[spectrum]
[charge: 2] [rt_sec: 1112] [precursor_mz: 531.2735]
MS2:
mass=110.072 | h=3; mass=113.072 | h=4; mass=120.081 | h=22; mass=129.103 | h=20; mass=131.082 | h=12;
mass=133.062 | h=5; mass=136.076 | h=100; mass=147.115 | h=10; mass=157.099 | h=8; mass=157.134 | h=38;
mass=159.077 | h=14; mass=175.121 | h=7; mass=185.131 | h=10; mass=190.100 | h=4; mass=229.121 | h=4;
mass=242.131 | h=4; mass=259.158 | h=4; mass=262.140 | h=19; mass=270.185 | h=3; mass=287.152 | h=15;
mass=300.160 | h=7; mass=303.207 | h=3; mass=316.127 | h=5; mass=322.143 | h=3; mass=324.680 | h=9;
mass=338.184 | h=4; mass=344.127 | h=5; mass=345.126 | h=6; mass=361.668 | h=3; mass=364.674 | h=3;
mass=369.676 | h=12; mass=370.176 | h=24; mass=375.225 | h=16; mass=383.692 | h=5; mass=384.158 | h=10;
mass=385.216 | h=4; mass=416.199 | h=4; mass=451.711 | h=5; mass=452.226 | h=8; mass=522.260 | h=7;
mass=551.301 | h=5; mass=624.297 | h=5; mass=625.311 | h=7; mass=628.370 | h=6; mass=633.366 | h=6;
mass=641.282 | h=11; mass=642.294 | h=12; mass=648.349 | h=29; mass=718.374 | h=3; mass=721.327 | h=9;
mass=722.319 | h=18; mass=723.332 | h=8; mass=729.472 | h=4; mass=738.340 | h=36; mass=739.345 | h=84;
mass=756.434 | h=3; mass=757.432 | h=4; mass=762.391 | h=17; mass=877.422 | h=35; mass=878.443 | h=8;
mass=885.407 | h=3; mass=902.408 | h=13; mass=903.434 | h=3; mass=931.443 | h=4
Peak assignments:
| m/z | ion |
|---|---|
| 175.12 | y1 +R |
| 338.18 | y2 +Y |
| 452.23 | y3 +N |
| 551.30 | y4 +V |
| 648.35 | y5 +P |
| 324.68 | y5^2+ |
| 762.39 | y6 +N |
| 877.42 | y7 +D |
| 185.13 | b2 +AI |
| 300.16 | b3 +D |
| 157.13 | a2 |
| 522.26 | p-H2O^2+ |
| 136.08 | imm. Y |
What it could be:
1. AIDNPVNYR	very strong, 99%
Modified residues: none
Calculated monoisotopic mass: 1060.5302 Da
Precursor mass error: +2.2 ppm
Backbone bonds with an ion: 7 of 8

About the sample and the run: Derived from Desulfofundulus sp. TPOSR. Experimental condition: strain: TPOSR (DSM 110707); genome: GCF_011393055.1; material: cells; treatment: lactate (20 mM) as electron donor; time: mid-exponential phase. Digestion enzyme: trypsin. Fragmentation: HCD; instrument: Orbitrap Exploris 480.